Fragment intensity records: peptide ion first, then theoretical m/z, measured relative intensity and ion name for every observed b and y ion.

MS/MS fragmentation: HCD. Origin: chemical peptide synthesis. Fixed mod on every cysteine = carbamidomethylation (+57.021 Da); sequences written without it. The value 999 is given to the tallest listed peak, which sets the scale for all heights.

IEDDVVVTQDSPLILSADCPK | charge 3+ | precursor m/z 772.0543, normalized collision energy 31
147.113 979 y1
243.134 269 b2
244.166 575 y2
358.161 448 b3
395.692 71 y7²⁺
404.196 289 y3
473.188 184 b4
519.223 205 y4
557.302 230 y10²⁺
572.256 261 b5
590.260 161 y5
658.332 13 y12²⁺
671.325 378 b6
677.292 999 y6
790.376 831 y7
903.460 395 y8
1016.544 136 y9
1113.597 328 y10
1114.526 18 b10
1200.629 212 y11
1315.656 123 y12

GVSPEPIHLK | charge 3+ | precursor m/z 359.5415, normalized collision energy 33
147.113 279 y1
157.097 999 b2
199.132 11 y3²⁺
244.129 47 b3
260.197 263 y2
304.200 148 y5²⁺
341.182 21 b4
397.256 652 y3
417.248 64 y7²⁺
510.340 131 y4
607.393 864 y5
736.435 123 y6
833.488 28 y7

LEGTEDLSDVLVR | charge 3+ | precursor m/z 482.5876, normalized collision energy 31
175.119 755 y1
194.139 87 y3²⁺
243.134 331 b2
243.674 6 y4²⁺
274.187 412 y2
300.155 111 b3
387.271 999 y3
401.203 191 b4
486.340 580 y4
523.280 89 y9²⁺
530.246 62 b5
601.367 642 y5
602.314 22 y11²⁺
645.273 329 b6
688.399 667 y6
758.357 49 b7
801.483 28 y7
845.389 7 b8
916.510 17 y8
960.416 64 b9